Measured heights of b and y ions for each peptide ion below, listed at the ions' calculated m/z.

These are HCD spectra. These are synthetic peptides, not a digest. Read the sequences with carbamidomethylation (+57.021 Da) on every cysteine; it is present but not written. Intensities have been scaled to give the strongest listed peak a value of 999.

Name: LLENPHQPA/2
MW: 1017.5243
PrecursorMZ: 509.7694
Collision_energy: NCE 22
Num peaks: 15
187.108 220 y2
227.175 589 b2
315.166 40 y3
356.218 140 b3
396.685 100 y7^2+
416.719 50 b7^2+
452.225 80 y4
453.227 120 y8^2+
470.261 110 b4
549.278 320 y5
663.321 260 y6
704.373 40 b6
792.363 999 y7
832.431 210 b7
905.448 160 y8

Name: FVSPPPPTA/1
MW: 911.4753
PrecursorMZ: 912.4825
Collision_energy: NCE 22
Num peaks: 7
385.208 50 y4
482.261 220 y5
528.282 40 b5
579.314 999 y6
625.334 20 b6
666.346 330 y7
823.435 20 b8

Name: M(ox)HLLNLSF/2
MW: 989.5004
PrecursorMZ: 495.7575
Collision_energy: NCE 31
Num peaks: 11
166.086 999 y1
253.118 669 y2
285.102 300 b2
313.160 90 b5^2+
369.702 80 b6^2+
398.186 330 b3
413.218 90 b7^2+
511.270 230 b4
625.313 839 b5
738.397 659 b6
825.429 180 b7

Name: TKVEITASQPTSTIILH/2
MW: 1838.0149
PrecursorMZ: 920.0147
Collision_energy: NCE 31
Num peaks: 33
156.077 999 y1
230.150 470 b2
269.161 519 y2
329.218 390 b3
382.245 280 y3
458.261 370 b4
495.329 90 y4
571.345 320 b5
578.814 20 b11^2+
596.377 60 y5
672.393 140 b6
672.854 30 b13^2+
683.409 70 y6
729.396 40 b14^2+
743.430 160 b7
784.456 30 y7
805.443 40 y15^2+
830.462 110 b8
842.480 20 b16^2+
881.509 709 y8
958.520 280 b9
1009.568 70 y9
1096.600 340 y10
1167.637 260 y11
1243.653 30 b12
1268.684 480 y12
1344.701 50 b13
1381.769 160 y13
1457.785 60 b14
1510.811 140 y14
1570.869 60 b15
1609.880 110 y15
1683.953 50 b16

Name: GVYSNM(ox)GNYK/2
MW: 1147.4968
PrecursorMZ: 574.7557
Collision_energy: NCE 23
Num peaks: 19
147.113 50 y1
157.097 150 b2
310.176 50 y2
320.160 110 b3
371.663 20 y6^2+
407.193 40 b4
415.179 20 y7^2+
424.219 20 y3
481.241 80 y4
496.711 999 y8^2+
521.235 10 b5
546.245 20 y9^2+
628.276 80 y5
668.271 20 b6
742.319 190 y6
829.351 539 y7
839.335 10 b8
992.414 549 y8
1002.399 10 b9

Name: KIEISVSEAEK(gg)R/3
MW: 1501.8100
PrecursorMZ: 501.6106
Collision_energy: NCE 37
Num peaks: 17
175.119 190 y1
242.186 30 b2
309.172 30 y4^2+
371.229 80 b3
379.226 20 b7^2+
417.257 430 y2
484.313 140 b4
546.299 440 y3
571.345 310 b5
617.337 999 y4
670.413 170 b6
746.379 380 y5
757.445 50 b7
833.411 649 y6
886.488 30 b8
932.480 30 y7
1019.512 60 y8